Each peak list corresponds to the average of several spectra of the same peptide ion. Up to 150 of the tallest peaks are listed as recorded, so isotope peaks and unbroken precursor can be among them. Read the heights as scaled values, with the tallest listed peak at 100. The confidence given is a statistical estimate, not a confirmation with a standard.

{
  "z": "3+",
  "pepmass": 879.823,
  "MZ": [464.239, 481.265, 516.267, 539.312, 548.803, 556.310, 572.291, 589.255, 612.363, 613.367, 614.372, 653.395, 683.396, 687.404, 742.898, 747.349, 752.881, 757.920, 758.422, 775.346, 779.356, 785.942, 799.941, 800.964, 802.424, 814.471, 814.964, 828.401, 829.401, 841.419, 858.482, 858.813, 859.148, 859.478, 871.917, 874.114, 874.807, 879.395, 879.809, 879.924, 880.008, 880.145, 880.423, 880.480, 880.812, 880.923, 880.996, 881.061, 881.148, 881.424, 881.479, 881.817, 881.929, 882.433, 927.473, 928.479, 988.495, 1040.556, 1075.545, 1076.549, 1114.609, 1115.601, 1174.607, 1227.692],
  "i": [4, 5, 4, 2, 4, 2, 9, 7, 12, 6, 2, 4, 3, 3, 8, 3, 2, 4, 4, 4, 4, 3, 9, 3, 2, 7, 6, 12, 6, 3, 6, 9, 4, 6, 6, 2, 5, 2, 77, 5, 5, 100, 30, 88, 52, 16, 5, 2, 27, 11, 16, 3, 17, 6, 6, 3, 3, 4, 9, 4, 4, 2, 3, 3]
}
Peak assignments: 572.291 (y4); 828.401 (y6); 927.473 (y7); 464.239 (y7++); 1040.556 (y8); 1114.609 (b10); 1227.692 (b11); 742.898 (b13++); 548.803 (b10-H2O++); 858.482 (precursor-CH4SO+++); 879.809 (precursor+++); 829.401 (y6 M+1); 858.813 (precursor-CH4SO+++ M+1); 859.148 (precursor-CH4SO+++ M+2); 859.478 (precursor-CH4SO+++ M+3); 880.145 (precursor+++ M+1); 880.480 (precursor+++ M+2); 880.812 (precursor+++ M+3); 928.479 (y7 M+1); 1115.601 (b10 M+1)
Call: RPIPSIYSTVLQELLVQQHLM[Oxidation]R
Est. probability: 90%
Modified residues: oxidation on M21
Chemical formula: C118H197N33O33S
Bonds covered: 7 of 21

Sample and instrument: This one is from Zea mays. MS2 fragmentation method: CID.